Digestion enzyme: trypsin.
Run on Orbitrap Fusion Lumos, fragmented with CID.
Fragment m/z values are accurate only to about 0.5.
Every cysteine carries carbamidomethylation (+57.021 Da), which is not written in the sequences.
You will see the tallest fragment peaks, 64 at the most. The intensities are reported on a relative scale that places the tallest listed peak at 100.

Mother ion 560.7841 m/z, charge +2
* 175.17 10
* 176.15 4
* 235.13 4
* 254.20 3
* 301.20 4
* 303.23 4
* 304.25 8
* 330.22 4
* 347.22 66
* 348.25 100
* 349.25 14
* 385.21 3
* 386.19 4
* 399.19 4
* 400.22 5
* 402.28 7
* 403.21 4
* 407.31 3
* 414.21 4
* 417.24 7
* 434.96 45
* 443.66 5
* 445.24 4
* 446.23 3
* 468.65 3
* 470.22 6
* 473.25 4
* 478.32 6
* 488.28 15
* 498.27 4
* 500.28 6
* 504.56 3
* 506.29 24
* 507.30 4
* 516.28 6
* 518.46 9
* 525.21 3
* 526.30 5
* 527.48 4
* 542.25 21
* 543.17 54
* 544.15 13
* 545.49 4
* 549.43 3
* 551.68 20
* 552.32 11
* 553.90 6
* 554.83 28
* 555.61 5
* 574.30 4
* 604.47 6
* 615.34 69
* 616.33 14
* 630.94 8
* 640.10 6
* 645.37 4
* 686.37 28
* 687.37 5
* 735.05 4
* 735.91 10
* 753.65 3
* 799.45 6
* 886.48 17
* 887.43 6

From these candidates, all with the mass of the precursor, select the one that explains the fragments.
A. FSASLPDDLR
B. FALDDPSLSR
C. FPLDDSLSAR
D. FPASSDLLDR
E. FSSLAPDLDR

E, that is, FSSLAPDLDR.

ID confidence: 99%
Assigned peaks: 175.17 is y1, 235.13 is b2, 304.25 is b3-H2O, 385.21 is y3-H2O, 386.19 is y3-NH3, 400.22 is y7(2+), 403.21 is y3, 407.31 is a4, 417.24 is b4-H2O, 434.96 is y8-H2O(2+), 488.28 is b5-H2O, 500.28 is y4-H2O, 506.29 is b5, 507.30 is b5+i, 518.46 is y4, 551.68 is prec-H2O(2+), 615.34 is y5, 616.33 is y5+i, 686.37 is y6, 687.37 is y6+i, 799.45 is y7, 886.48 is y8, 887.43 is y8+i